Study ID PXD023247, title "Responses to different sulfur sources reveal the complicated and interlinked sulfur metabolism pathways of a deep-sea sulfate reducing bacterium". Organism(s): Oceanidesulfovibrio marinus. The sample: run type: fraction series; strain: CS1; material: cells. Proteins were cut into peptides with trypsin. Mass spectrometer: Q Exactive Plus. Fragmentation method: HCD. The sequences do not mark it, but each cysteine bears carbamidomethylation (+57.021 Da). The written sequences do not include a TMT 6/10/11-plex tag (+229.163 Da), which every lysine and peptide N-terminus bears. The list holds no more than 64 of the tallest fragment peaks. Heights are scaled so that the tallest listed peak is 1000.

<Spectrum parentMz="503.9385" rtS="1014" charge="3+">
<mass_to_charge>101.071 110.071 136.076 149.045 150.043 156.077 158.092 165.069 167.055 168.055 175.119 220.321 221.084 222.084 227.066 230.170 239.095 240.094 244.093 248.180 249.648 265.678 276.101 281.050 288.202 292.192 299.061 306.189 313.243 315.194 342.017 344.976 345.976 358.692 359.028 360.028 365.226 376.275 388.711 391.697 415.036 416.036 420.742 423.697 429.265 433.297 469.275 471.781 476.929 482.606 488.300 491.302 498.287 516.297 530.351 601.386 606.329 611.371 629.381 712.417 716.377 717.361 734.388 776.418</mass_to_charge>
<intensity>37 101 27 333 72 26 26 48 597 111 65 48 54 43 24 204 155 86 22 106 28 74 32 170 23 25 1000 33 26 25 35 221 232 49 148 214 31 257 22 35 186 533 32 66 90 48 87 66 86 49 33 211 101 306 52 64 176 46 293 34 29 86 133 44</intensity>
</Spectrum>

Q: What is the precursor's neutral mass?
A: 1508.794 Da, calculated as (m/z − 1.00728) × 3.

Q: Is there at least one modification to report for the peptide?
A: Affirmative: oxidation on M5.

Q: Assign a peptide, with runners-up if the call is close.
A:
  AQSLM(+15.99)QDDK (confidence 99%)

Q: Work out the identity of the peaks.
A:
101.071 Q immonium
230.170 intact tag
358.692 y4-H2O^2+
376.275 y1
429.265 b2
482.606 precursor-CH4SO^3+
488.300 a3
491.302 y2
498.287 b3-H2O
516.297 b3
601.386 a4
606.329 y3
611.371 b4-H2O
629.381 b4
712.417 b5-CH4SO
716.377 y4-H2O
717.361 y4-NH3
734.388 y4
776.418 b5

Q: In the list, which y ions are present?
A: y1, y2, y3 and y4.